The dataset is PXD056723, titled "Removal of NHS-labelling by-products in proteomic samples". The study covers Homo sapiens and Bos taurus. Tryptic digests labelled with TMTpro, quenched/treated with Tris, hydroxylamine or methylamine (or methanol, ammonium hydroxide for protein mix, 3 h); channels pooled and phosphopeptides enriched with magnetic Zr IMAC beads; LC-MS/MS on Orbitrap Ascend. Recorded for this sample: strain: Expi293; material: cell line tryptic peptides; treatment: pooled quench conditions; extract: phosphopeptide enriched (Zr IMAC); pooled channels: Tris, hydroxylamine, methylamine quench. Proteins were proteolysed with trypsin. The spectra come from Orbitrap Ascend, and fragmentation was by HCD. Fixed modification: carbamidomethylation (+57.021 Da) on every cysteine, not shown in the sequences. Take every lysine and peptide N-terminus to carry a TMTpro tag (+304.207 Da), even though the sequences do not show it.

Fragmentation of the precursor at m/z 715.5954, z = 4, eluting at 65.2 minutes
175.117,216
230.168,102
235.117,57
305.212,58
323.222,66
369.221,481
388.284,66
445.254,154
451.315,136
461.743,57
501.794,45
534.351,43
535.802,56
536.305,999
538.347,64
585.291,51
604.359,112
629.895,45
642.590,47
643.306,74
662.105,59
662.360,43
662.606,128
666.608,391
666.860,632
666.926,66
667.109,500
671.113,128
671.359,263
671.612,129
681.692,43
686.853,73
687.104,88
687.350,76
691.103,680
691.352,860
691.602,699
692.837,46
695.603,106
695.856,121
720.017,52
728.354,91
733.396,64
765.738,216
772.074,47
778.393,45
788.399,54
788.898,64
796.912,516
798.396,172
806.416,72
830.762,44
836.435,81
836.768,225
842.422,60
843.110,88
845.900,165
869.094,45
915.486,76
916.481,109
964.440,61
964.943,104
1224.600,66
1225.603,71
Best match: GLEERLS[Phospho]PPLPHEERAQS[Phospho]PPR - 90%
Calculated monoisotopic mass: 2858.3802 Da | Precursor error: -9.7 ppm | Bond coverage: 7 of 20 | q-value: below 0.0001 | Protein's organism: Homo sapiens | Observed mass: 2858.352 Da | Residues whose order the peaks leave open: G1-E3, P8-S18
Peak annotations: 175.117: y1, 305.212: whole tag, 369.221: y3, 445.254: b5²⁺, 461.743: y8-H3PO4²⁺, 501.794: b6²⁺, 536.305: b7-H3PO4²⁺, 585.291: b7²⁺, 604.359: b3, 691.103: precursor-H3PO4⁴⁺, 691.352: precursor-H3PO4⁴⁺ iso1, 691.602: precursor-H3PO4⁴⁺ iso2, 733.396: b4, 796.912: y14-H3PO4²⁺, 845.900: y14²⁺